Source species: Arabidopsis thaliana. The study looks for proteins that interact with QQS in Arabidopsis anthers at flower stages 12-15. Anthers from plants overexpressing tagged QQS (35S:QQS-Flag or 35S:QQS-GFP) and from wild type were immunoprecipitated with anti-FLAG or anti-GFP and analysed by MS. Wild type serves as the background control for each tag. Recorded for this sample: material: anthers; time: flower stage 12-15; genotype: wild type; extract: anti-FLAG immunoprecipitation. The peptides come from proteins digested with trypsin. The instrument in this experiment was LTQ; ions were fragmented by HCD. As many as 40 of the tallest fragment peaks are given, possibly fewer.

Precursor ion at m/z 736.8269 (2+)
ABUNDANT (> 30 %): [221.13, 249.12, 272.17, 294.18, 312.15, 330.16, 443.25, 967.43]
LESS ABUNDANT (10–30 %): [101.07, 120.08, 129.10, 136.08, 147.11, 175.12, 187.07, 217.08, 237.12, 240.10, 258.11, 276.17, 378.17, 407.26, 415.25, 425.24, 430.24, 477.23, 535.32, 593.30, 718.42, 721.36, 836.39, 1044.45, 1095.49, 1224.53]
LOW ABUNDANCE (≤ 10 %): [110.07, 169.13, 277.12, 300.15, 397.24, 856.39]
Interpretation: TFEQMDQYGTPR, probability 0.99
PTMs: none
Monoisotopic mass: 1471.6402 Da
Error: -0.6 ppm
Share of listed intensity explained: 47%
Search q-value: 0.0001
Neutral mass: 1471.639 Da
What each peak is: Q immonium (101.07); F immonium (120.08); Y immonium (136.08); y1 (175.12); a2 (221.13); int(EQ-H2O) (240.10); b2 (249.12); int(EQ) (258.11); y2 (272.17); int(FE) (277.12); b3 (378.17); y4 (430.24); y5 (593.30); y6 (721.36); y7 (836.39); y8 (967.43); y9 (1095.49); y10 (1224.53)